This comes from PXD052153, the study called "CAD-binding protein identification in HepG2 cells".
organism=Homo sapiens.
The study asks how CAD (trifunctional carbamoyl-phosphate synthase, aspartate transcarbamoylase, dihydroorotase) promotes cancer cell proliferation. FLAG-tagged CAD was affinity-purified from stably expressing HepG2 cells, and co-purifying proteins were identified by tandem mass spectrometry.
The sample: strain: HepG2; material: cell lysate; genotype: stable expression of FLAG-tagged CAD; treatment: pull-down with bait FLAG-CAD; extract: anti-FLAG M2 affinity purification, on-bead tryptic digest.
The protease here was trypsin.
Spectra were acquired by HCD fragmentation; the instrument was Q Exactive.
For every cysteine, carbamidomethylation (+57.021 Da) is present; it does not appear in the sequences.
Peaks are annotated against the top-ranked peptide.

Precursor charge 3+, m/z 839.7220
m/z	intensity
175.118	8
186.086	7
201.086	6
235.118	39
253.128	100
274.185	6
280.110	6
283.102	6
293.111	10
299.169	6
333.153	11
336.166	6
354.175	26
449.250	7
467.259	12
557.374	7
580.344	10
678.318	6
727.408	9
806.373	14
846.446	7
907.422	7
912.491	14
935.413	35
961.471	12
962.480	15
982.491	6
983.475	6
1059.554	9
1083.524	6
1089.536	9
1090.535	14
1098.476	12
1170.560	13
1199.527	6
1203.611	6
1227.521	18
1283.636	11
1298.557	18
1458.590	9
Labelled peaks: 253.13 -> y2 +PH; 354.18 -> y3 +T; 467.26 -> y4 +L; 580.34 -> y5 +I; 727.41 -> y6 +F; 912.49 -> y8 +GQ; 1059.55 -> y9 +F; 678.32 -> b6; 806.37 -> b7 +Q; 935.41 -> b8 +E; 1098.48 -> b9 +Y; 1227.52 -> b10 +E; 1298.56 -> b11 +A; 1458.59 -> b12 +C; 235.12 -> y2-H2O; 336.17 -> y3-H2O; 449.25 -> y4-H2O; 907.42 -> a8; 1199.53 -> a10; 186.09 -> int(GQ); 201.09 -> int(EA); 293.11 -> int(EY); 333.15 -> int(FGQ)
Best match: ERFGSTQEYEACFGQFILTPH
Confidence: 99%
Theoretical neutral mass: 2516.1431 Da; Precursor mass error: +0.4 ppm; Bond coverage: 13 of 20; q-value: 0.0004; Neutral mass: 2516.144 Da; Cleavage: one end was not made by the enzyme